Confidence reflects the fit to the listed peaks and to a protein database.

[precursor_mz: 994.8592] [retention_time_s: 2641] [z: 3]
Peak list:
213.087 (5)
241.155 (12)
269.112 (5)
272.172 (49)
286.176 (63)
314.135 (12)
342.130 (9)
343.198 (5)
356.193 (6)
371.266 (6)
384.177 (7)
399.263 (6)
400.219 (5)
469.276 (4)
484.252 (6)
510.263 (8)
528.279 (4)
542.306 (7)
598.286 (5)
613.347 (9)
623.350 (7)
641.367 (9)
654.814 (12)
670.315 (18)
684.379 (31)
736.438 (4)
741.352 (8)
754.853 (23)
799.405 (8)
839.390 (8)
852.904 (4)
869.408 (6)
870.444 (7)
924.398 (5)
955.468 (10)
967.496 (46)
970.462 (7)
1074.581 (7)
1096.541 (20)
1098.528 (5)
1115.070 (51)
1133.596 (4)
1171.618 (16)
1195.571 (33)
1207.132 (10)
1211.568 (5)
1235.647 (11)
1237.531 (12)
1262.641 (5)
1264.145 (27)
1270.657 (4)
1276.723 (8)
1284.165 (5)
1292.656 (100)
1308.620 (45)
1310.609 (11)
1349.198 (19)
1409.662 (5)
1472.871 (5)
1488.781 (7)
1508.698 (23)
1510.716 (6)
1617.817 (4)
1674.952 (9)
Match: TALIGGGALPARPTPVTTPDEPADAAAAQPR
How sure: 0.99
Other candidates: none close
Calculated monoisotopic mass: 2981.5570 Da
Bonds covered: 20 of 30
From protein: non-specific serine/threonine protein kinase (FRAAL4943, Q0RG05)
Measured neutral mass: 2981.556 Da
Residues the ladder does not order: T1-L3, P10-T14, P15-V16, A27-Q29, P30-R31
Labelled peaks: 213.087 [int. PD]; 272.172 [y2]; 286.176 [b3]; 314.135 [int. TPD]; 342.130 [int. PDE]; 371.266 [a4]; 399.263 [b4]; 484.252 [y10++]; 542.306 [y5]; 613.347 [y6]; 623.350 [b8-H2O]; 641.367 [b8]; 654.814 [y13++]; 684.379 [y7]; 736.438 [b9-H2O]; 799.405 [y8]; 870.444 [y9]; 967.496 [y10]; 1096.541 [y11]; 1115.070 [y22++]; 1171.618 [y23++]; 1207.132 [y24++]; 1211.568 [y12]; 1235.647 [y25++]; 1264.145 [y26++]; 1276.723 [b14]; 1284.165 [y27-NH3++]; 1292.656 [y27++]; 1308.620 [y13]; 1349.198 [y28++]; 1409.662 [y14]; 1472.871 [b16]; 1510.716 [y15]; 1674.952 [b18]

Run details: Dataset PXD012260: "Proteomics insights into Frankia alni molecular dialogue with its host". This sample is of Frankia alni ACN14a origin. The sample: strain: ACN14a. Protein cleavage by trypsin. Measurements were performed with Q Exactive as the instrument.